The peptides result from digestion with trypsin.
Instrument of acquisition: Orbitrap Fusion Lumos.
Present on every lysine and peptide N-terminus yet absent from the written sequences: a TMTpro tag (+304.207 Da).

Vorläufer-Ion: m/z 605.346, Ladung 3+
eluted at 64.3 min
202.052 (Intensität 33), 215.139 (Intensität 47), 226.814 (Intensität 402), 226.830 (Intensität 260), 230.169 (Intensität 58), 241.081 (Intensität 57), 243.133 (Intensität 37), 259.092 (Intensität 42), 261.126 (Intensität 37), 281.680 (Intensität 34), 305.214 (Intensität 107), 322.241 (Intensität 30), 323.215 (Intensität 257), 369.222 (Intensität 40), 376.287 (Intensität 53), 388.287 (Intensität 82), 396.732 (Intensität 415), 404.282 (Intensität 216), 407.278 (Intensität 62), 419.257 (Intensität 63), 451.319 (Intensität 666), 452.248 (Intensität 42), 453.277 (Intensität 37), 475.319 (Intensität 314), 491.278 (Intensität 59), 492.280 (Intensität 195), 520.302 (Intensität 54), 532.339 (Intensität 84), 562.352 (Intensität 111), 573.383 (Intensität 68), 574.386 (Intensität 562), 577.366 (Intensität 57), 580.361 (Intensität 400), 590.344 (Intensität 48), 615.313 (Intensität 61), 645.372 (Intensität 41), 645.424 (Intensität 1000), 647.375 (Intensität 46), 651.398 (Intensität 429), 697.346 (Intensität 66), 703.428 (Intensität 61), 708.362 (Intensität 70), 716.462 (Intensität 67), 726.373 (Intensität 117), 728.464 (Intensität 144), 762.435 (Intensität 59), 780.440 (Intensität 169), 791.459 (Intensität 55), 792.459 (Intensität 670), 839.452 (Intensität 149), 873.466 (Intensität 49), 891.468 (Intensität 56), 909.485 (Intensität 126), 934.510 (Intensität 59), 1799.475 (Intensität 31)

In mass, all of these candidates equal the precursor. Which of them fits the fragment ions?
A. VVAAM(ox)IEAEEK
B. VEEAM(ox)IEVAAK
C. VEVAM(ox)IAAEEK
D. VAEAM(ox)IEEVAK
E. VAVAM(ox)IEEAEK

(E)
Matching the b and y ions to the spectrum gives 8 for A, 2 for B, 5 for C, 3 for D and 10 for E.

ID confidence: very strong, 99%
Assigned peaks: 645.424 (b4), 792.459 (b5), 451.319 (y1), 574.386 (b3), 651.398 (y3), 580.361 (y2), 475.319 (b2), 404.282 (b1), 780.440 (y4), 728.464 (b5-CH4SO), 909.485 (y5), 562.352 (y2-H2O), 305.214 (whole tag), 762.435 (y4-H2O), 241.081 (internal EE-H2O), 891.468 (y5-H2O), 376.287 (a1), 215.139 (internal IE-CO), 259.092 (internal EE), 261.126 (internal M(ox)I), 243.133 (internal IE), 281.680 (y2-H2O^2)